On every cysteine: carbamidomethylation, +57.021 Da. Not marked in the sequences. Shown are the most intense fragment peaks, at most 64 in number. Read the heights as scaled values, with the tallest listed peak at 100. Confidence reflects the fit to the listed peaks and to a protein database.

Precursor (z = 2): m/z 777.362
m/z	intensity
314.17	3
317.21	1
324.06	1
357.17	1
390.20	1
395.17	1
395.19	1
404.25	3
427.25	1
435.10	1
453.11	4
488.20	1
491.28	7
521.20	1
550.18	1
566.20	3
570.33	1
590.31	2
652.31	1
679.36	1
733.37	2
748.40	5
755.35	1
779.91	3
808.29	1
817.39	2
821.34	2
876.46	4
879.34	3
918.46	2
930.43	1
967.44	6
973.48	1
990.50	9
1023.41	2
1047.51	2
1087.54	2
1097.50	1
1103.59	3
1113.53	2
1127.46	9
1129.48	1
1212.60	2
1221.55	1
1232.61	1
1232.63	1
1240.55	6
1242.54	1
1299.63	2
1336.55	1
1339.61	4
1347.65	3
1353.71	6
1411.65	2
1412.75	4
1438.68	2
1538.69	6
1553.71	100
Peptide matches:
- DVVICPDASLEDAK + a sodium ion in place of a proton (+21.982 Da) (site open) | probable
Protein: Parkinson disease protein 7 (PARK7, Q99497) | Protein positions: 49-62
Interpreted peaks: 314.17 [b3], 427.25 [b4], 733.37 [y7], 821.34 [b7], 967.44 [y9], 1127.46 [y10], 1221.55 [b11], 1240.55 [y11], 1336.55 [b12], 1339.61 [y12], 1438.68 [y13], 1553.71 [parent]

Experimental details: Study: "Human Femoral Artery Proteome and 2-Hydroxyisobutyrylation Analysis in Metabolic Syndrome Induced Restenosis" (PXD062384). Taxonomy: Homo sapiens. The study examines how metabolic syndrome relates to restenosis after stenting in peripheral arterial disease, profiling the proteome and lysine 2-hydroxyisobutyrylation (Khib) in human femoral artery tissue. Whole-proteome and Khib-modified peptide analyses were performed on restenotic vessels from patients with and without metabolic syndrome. The proteins underwent trypsin digestion. MS/MS acquired on timsTOF Pro. Charge deconvolution was applied to those fragments whose charge was readable.